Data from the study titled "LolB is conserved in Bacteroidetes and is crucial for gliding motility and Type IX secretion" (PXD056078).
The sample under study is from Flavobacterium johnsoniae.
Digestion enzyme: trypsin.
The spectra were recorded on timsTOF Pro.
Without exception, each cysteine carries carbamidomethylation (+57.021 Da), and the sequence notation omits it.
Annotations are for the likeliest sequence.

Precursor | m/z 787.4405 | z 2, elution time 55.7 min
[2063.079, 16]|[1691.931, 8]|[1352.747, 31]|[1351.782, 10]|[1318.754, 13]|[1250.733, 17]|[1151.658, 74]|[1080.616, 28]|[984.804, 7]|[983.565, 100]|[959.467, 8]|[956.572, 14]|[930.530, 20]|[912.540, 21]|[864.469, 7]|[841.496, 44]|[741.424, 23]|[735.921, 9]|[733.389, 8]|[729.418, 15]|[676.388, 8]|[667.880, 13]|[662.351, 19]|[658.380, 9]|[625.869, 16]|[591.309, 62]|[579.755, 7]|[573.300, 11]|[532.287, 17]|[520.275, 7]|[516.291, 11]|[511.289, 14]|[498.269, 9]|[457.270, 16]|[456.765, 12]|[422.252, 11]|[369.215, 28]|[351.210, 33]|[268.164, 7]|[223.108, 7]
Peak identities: 223.108 y2 +FG, 591.309 y6, 662.351 y7 +A, 733.389 y8 +A, 532.287 b4, 841.496 b7 +PVL, 912.540 b8 +A, 456.765 b8++, 983.565 b9 +A, 1080.616 b10 +P, 1151.658 b11 +A, 1250.733 b12 +V, 625.869 b12++, 1351.782 b13 +T, 676.388 b13++, 573.300 y6-H2O, 667.880 b13-NH3++, 741.424 b14-NH3++, 268.164 internal PAV, 369.215 internal PAVT
Shortlist: {"RLDFPVLAAPAVTFG": "near certain"}
PTMs: none; Formula: C75H116N18O19; Intensity explained: 67%; Bond coverage: 8 of 14; Source protein: RagB/SusD domain protein (Fjoh_0404, A5FMX2); Position in protein: 430-444; Organism: Flavobacterium johnsoniae; Precursor neutral mass: 1572.866 Da